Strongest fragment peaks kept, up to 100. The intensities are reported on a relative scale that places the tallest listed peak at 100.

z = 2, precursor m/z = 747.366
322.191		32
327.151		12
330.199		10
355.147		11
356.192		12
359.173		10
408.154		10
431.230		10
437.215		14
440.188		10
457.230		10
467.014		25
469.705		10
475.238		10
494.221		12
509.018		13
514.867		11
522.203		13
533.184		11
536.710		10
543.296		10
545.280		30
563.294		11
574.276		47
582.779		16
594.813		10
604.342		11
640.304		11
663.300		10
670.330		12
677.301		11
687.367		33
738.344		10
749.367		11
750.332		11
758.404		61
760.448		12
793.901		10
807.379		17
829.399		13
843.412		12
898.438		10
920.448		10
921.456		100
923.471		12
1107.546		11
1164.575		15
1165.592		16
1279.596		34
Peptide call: TLDGWYALHDFR - 99%
Modified residues: none
Matched intensity: 56%
Bond coverage: 9 of 11
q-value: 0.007
Observed mass: 1492.717 Da
Order taken from the database: T1-L2, F11-R12
Identified fragments: 322.19 -> y2; 437.22 -> y3; 522.20 -> internal DGWY; 545.28 -> y8-H2O^2+; 574.28 -> y4; 582.78 -> y9^2+; 640.30 -> y10^2+; 670.33 -> y5-NH3; 687.37 -> y5; 738.34 -> precursor-H2O^2+; 758.40 -> y6; 807.38 -> b7; 920.45 -> b8; 921.46 -> y7; 1107.55 -> y8; 1164.58 -> y9; 1279.60 -> y10

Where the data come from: Proteins were proteolysed with trypsin.